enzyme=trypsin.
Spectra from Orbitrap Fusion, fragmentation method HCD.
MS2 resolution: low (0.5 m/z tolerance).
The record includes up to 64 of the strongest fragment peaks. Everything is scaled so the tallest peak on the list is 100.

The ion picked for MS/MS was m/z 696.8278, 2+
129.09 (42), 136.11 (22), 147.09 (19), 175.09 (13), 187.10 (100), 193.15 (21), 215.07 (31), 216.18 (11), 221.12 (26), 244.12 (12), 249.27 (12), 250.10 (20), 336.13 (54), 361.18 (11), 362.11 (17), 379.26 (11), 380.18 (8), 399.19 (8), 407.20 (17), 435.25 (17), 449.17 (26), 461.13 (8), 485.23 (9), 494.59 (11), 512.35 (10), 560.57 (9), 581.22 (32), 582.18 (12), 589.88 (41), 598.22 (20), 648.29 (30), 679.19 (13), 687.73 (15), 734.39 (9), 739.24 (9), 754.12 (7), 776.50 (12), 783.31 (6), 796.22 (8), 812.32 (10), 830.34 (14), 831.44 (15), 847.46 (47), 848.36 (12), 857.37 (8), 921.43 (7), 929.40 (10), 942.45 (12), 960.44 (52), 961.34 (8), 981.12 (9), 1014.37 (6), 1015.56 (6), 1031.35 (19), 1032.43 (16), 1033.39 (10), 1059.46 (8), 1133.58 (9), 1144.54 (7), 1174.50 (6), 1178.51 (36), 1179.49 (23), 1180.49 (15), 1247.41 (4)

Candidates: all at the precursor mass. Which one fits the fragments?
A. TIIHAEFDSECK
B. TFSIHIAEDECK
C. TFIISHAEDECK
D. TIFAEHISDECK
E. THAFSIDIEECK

Pick D, TIFAEHISDECK.

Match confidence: near certain
Interpreted peaks: 129.09 = y1-H2O; 147.09 = y1; 187.10 = a2; 215.07 = b2; 250.10 = y2; 361.18 = y3-H2O; 362.11 = b3 or y3-NH3; 379.26 = y3; 581.22 = y5; 582.18 = y5 iso1; 589.88 = y10^2+; 687.73 = parent-H2O^2+; 812.32 = b7; 831.44 = y7; 960.44 = y8; 961.34 = y8 iso1; 1031.35 = y9; 1178.51 = y10; 1179.49 = y10 iso1